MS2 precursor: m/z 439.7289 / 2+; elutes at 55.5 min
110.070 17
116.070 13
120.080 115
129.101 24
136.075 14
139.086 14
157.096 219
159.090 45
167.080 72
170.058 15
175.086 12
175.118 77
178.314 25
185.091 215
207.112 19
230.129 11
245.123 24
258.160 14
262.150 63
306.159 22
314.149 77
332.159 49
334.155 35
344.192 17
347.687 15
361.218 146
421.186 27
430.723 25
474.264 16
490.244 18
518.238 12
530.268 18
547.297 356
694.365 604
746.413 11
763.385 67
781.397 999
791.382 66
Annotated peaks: 120.080 [immonium F], 157.096 [a2], 159.090 [immonium W], 167.080 [b2-H2O], 175.118 [y1], 185.091 [b2], 245.123 [y2-NH3], 262.150 [y2], 306.159 [int. FW-CO], 314.149 [b3-H2O], 332.159 [b3], 334.155 [int. FW], 344.192 [y3-NH3], 347.687 [y5++], 361.218 [y3], 421.186 [int. SFW], 430.723 [precursor-H2O++], 490.244 [a4], 518.238 [b4], 530.268 [y4-NH3], 547.297 [y4], 694.365 [y5], 763.385 [y6-H2O], 781.397 [y6]
Rank 1: PSFWVSR
Assignment confidence: confident, 99%
Other candidates: nothing close
Chemical formula: C42H59N11O10
Calculated mass: 877.4446 Da
Matched intensity: 92%
Cleavages seen: 6 of 6
Source protein: Actin-related protein 2 (FGENESH: predicted gene_11.37, A0A0K3CMH8)
Observed mass: 877.443 Da
Residues whose order the peaks leave open: none

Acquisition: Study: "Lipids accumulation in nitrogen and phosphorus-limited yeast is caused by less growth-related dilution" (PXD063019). Organisms in this study: Yarrowia lipolytica and Rhodotorula toruloides. The sample: strain: IFO0880; material: cells; method: label-free data-dependent acquisition, Orbitrap Fusion Lumos. Proteins were subjected to digestion with trypsin. Precursor fragmentation: HCD.